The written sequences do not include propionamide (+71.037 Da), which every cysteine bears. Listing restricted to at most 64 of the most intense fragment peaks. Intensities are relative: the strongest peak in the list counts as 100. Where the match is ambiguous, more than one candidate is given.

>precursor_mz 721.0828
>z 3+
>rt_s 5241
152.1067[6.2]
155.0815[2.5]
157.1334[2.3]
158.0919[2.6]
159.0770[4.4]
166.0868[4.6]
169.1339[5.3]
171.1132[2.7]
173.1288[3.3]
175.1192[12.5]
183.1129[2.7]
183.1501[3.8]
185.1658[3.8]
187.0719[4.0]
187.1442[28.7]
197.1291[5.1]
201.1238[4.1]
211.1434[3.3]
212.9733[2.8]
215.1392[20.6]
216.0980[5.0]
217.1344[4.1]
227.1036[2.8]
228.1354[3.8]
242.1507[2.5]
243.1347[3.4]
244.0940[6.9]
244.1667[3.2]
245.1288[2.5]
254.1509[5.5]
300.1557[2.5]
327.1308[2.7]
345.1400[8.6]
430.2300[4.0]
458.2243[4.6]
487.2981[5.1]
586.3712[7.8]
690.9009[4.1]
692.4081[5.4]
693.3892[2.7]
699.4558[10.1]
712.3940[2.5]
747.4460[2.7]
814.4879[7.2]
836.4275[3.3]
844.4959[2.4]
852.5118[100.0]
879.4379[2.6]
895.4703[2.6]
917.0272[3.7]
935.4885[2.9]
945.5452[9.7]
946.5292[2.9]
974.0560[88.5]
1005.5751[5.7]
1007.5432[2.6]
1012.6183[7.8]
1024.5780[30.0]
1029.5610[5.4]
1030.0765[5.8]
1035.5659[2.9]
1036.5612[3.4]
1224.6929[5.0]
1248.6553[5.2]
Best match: LTGGEPLIRPDVVDIVAQLR [99%]
Intensity explained: 79%; Protein: Molybdenum cofactor biosynthesis protein 1 (MOCS1, Q1JQD7); Residues: 121-140; Organism: Bos taurus; Residues whose order the peaks leave open: P6-L7, P10-D11, A17-L19
Ion assignments:
852.5118 → y(15)²⁺
974.0560 → y(18)²⁺
1024.5780 → y(19)²⁺
187.1442 → a(2)
215.1392 → b(2)
175.1192 → y(1)
699.4558 → y(6)
945.5452 → y(17)²⁺
345.1400 → int TGGE
1012.6183 → y(9)
586.3712 → y(5)
814.4879 → y(7)
244.0940 → int GGE
254.1509 → b(3)-H2O
692.4081 → int PLIRPD
487.2981 → y(4)
197.1291 → b(2)-H2O
1224.6929 → y(11)
216.0980 → int TGG
458.2243 → b(5)
159.0770 → int TG
690.9009 → y(12)²⁺
187.0719 → int GE
430.2300 → a(5)
183.1501 → int PL-CO
917.0272 → y(16)²⁺
211.1434 → int PL
244.1667 → a(3)
227.1036 → int EP
171.1132 → int VA
747.4460 → y(13)²⁺
158.0919 → y(1)-NH3
242.1507 → int QL

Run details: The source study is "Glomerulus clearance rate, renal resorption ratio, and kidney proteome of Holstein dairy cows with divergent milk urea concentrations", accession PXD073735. The sample under study is from Bos taurus. Proteolytic enzyme: trypsin. Spectra from Q Exactive HF.